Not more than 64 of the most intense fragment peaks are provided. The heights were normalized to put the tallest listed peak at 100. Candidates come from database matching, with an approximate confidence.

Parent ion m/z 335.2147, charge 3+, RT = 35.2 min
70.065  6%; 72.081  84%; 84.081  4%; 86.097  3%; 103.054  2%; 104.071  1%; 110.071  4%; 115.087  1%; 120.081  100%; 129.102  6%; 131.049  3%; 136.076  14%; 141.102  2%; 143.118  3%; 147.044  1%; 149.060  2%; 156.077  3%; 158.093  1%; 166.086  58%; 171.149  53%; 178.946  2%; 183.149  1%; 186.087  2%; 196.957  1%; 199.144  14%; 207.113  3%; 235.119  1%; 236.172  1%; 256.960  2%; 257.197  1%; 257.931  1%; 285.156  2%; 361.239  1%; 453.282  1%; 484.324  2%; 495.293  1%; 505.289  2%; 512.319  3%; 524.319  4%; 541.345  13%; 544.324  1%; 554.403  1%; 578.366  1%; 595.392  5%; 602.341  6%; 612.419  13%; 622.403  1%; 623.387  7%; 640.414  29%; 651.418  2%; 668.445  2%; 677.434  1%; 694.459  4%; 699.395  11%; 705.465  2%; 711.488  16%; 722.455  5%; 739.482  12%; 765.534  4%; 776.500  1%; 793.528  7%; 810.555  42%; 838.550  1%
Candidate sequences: {"VVKKVNAVF": "99%"}
Chemical formula: C48H82N12O11; Monoisotopic mass: 1002.6226 Da; Backbone bonds with an ion: 5 of 8; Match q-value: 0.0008; Observed mass: 1002.622 Da
What each peak is: 72.081 [imm(V)] | 84.081 [imm(K-NH3)] | 120.081 [imm(F)] | 158.093 [int. NA-CO] | 166.086 [y1] | 171.149 [a2] | 186.087 [int. NA] | 199.144 [b2] | 257.197 [int. KK] | 285.156 [int. VNA] | 361.239 [b7-H2O++] | 554.403 [b5] | 651.418 [b6-NH3] | 668.445 [b6] | 711.488 [a7] | 722.455 [b7-NH3] | 739.482 [b7] | 810.555 [a8] | 838.550 [b8]

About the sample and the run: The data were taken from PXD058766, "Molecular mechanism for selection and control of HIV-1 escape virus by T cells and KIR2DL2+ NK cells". The study covers Homo sapiens and Human immunodeficiency virus 1. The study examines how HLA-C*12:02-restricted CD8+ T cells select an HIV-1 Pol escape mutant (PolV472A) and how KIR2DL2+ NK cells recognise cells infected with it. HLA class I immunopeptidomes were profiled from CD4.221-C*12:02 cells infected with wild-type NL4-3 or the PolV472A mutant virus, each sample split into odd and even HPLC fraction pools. Sample conditions: strain: CD4.221-C*12:02; material: B lymphoblastoid cells; treatment: HIV-1 NL4-3 PolV472A infection; genotype: virus Pol V472A mutant; time: 3 days post infection; extract: HLA class I peptides (W6/32 immunoprecipitation); fraction: odd fraction pool. No protease step here; the peptides were measured undigested. Mass spectrometer used: Q Exactive HF.